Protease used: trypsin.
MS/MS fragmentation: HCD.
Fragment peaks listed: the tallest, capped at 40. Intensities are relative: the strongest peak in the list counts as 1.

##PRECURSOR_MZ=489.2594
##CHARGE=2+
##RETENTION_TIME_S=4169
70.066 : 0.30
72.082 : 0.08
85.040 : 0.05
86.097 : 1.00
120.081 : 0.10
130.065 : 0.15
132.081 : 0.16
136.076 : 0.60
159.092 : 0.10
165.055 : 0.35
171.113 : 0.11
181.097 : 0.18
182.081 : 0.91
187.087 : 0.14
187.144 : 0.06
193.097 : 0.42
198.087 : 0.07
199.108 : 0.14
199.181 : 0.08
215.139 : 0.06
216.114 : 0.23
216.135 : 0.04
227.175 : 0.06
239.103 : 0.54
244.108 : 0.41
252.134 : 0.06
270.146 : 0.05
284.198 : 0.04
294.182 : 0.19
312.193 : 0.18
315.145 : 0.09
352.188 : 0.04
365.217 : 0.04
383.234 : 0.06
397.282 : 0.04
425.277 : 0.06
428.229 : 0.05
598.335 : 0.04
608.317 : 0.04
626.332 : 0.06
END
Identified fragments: {"P immonium": 70.066, "L/I immonium": 86.097, "Y immonium": 136.076, "W immonium": 159.092, "internal LG": 171.113, "internal PT-18": 181.097, "y1": 182.081, "internal TL-28": 187.144, "internal PT": 199.108, "internal LL-28": 199.181, "internal TL": 215.139, "a2": 216.114, "internal LL": 227.175, "y2": 239.103, "b2": 244.108, "internal APT-18": 252.134, "internal APT": 270.146, "internal LLG": 284.198, "internal PTL-18": 294.182, "internal PTL": 312.193, "b3": 315.145, "y3": 352.188, "internal PTLL": 425.277, "a6": 598.335, "b6-18": 608.317, "b6": 626.332}
Ranking: {"GWAPTLLGY": "high, 98%"}
Modified residues: none; Calculated mass: 976.5018 Da; Intensity explained: 76%; Bonds covered: 5 of 8; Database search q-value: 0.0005; Residues whose order the peaks leave open: G1-W2, P4-L6